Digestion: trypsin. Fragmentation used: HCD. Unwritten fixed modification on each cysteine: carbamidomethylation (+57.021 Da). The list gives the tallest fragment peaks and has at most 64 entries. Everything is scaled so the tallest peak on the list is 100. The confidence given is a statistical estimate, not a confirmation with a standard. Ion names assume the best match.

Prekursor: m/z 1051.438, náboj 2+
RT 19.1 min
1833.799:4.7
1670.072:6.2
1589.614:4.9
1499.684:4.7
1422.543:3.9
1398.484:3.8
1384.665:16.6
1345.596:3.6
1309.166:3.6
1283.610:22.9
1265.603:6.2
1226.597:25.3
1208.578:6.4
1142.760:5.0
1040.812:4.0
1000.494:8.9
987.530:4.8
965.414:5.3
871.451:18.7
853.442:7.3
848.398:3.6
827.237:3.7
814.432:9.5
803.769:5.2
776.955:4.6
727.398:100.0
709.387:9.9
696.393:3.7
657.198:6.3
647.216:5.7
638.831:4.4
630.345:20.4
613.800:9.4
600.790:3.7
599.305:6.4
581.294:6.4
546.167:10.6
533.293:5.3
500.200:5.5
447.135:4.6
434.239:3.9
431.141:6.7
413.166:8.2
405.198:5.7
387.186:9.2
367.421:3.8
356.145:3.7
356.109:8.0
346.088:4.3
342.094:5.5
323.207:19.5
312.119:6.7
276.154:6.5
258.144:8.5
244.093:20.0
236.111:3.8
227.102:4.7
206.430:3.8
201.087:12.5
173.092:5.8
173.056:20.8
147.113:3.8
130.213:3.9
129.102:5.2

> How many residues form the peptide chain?
19 residues long.

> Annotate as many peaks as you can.
147.113 is y1, 276.154 is y2, 405.198 is y3, 533.293 is y4, 630.345 is y5, 727.398 is y6, 814.432 is y7, 871.451 is y8, 1000.494 is y9, 1226.597 is y11, 613.800 is y11(2+), 1283.610 is y12, 1384.665 is y13, 1499.684 is y14, 965.414 is y18(2+), 173.056 is b1, 244.093 is b2, 129.102 is y1-H2O, 258.144 is y2-H2O, 387.186 is y3-H2O, 709.387 is y6-H2O, 853.442 is y8-H2O, 1208.578 is y11-H2O, 1265.603 is y12-H2O, 173.092 is internal-AE-CO, 201.087 is internal-AE, 227.102 is internal-PE, 323.207 is internal-PPK, 346.088 is internal-DDD, 356.145 is internal-PEE, 413.166 is internal-GPEE, 431.141 is internal-AEDD, 447.135 is internal-DDDT, 500.200 is internal-PEEGS, 581.294 is internal-PPKEE

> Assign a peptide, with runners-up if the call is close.
(carb)-EAEDDDTGPEEGSPPKEEK 0.99

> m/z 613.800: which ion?
It is y11(2+) at m/z 613.800: the last 11 residues (PEEGSPPKEEK), charge 2+.

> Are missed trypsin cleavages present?
Missed cleavages: 1; C-terminal to K16.

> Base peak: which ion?
It is y6 at m/z 727.398: the last 6 residues (PPKEEK), charge 1+.

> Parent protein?
Trans-Golgi network integral membrane protein 2 (TGOLN2, O43493), residues 325 to 343.